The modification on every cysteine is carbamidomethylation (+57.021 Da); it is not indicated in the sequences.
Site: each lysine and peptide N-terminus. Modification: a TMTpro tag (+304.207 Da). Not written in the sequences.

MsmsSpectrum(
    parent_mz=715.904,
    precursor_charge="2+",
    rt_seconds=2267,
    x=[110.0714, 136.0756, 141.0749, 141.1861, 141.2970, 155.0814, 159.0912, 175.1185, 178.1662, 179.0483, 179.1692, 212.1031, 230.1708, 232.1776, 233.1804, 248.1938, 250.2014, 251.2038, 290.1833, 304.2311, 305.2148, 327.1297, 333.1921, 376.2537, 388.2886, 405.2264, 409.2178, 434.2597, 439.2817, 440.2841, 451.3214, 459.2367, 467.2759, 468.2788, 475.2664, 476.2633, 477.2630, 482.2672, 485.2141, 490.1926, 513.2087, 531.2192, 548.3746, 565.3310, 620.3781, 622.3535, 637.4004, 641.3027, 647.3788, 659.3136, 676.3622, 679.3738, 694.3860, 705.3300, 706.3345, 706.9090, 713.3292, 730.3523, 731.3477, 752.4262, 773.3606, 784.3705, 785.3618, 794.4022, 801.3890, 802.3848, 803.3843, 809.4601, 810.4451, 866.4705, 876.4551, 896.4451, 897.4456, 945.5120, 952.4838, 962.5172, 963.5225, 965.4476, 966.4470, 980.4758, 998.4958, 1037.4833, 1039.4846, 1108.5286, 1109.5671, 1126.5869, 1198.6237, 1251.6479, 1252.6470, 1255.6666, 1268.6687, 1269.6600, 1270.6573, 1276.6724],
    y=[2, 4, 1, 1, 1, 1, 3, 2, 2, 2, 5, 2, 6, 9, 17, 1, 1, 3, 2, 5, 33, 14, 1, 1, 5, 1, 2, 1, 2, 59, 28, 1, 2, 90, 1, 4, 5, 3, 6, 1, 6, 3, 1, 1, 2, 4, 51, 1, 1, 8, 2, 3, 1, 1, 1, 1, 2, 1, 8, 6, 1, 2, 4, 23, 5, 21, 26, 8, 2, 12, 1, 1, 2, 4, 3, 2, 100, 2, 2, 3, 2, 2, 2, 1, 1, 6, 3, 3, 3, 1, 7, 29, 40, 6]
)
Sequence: YPGGDWK
Match confidence: firm, 99%
Molecular formula: C55[13C]14H101N11[15N]4O17
Calculated mass: 1429.7851 Da
Bond coverage: 6 of 6
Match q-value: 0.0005
Protein match: Myoferlin (MYOF, Q9NZM1)
Position in protein: 941-947
Protein's organism: Homo sapiens
Order not shown by the fragments: none
Identified fragments: 136.0756 = immonium Y, 155.0814 = int. PG, 159.0912 = immonium W, 212.1031 = int. PGG, 305.2148 = whole tag, 327.1297 = int. PGGD, 405.2264 = y4++, 440.2841 = a1, 451.3214 = y1, 468.2788 = b1, 482.2672 = y6++, 513.2087 = int. PGGDW, 565.3310 = b2, 620.3781 = y2-NH3, 622.3535 = b3, 637.4004 = y2, 679.3738 = b4, 752.4262 = y3, 794.4022 = b5, 866.4705 = y5, 945.5120 = y6-H2O, 952.4838 = a6, 963.5225 = y6, 980.4758 = b6

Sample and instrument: organism=Homo sapiens. The sample: material: cells. The proteins had been digested by trypsin. The fragments were produced by HCD.